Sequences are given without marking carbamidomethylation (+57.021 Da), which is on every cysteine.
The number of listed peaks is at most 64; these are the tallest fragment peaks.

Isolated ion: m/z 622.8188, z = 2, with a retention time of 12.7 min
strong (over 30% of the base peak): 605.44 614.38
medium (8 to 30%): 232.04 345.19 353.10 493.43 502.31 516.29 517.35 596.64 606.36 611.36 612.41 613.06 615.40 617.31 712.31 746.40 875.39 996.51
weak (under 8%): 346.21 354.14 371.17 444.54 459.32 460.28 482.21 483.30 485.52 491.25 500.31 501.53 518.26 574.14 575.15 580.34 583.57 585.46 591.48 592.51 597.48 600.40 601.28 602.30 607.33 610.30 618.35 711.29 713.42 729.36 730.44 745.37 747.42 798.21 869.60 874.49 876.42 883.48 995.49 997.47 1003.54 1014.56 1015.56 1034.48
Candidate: ELQEQTGNLGR
Estimated confidence: near certain, 99%
Modifications: none; Monoisotopic mass: 1243.6157 Da; Precursor mass error: +5.9 ppm; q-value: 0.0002; Precursor neutral mass: 1243.623 Da
Fragment assignments:
- y2, 232.04
- y3, 345.19
- y4, 459.32
- y5, 516.29
- y6, 617.31
- y7, 745.37
- y8, 874.49
- b3, 371.17
- b4, 500.31
- b6, 729.36
- b3-H2O, 353.10
- b4-H2O, 482.21
- b5-H2O, 610.30
- b6-H2O, 711.29
- b6-NH3, 712.31
- b9-H2O, 995.49
- b9-NH3, 996.51
- y6 13C, 618.35
- b6-NH3 13C, 713.42
- b9-NH3 13C, 997.47

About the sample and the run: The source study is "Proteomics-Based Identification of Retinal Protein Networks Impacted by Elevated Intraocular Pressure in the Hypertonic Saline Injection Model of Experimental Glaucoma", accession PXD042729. The analysed material came from Rattus norvegicus. Sample conditions: strain: Brown Norway; material: retina. Proteolysis was carried out with trypsin. Measurements were performed with LTQ Orbitrap Velos as the instrument. Fragment masses are of low resolution, good to about 0.5 m/z.